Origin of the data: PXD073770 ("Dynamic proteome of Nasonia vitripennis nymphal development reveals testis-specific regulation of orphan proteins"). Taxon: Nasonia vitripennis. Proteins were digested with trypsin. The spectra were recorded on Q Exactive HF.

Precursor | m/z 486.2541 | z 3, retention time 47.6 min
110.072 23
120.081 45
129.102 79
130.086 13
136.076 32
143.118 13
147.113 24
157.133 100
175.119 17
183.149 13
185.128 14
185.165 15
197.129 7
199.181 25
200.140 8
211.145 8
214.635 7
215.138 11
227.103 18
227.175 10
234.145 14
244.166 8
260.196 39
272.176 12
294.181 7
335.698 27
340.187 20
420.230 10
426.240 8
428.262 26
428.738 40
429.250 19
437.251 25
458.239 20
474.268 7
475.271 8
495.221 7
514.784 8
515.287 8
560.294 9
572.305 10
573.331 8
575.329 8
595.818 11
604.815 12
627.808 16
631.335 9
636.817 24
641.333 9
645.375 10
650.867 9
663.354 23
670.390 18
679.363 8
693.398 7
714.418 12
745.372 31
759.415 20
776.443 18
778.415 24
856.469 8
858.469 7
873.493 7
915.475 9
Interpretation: AIEDIHGLM[Oxidation]NLSK
Confidence in the match: high
Chemical formula: C62H105N17O21S; Error: +0.9 ppm; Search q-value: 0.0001; Source protein: Eukaryotic translation initiation factor 3 subunit A (100116055, A0A7M7GFH7); Organism: Nasonia vitripennis; Order taken from the database: A1-I2, E3-D4, G7-L11
Fragment assignments: 110.072 imm H, 129.102 y_1-H2O, 130.086 y_1-NH3, 147.113 y_1, 157.133 a_2, 185.128 b_2, 234.145 y_2, 426.240 y_8-CH4SO++, 458.239 y_8++, 495.221 internal EDIH, 514.784 y_9++, 515.287 y_9++ isotope, 604.815 y_11-CH4SO++, 627.808 y_11-H2O++, 636.817 y_11++, 714.418 y_7-CH4SO, 778.415 y_7, 915.475 y_8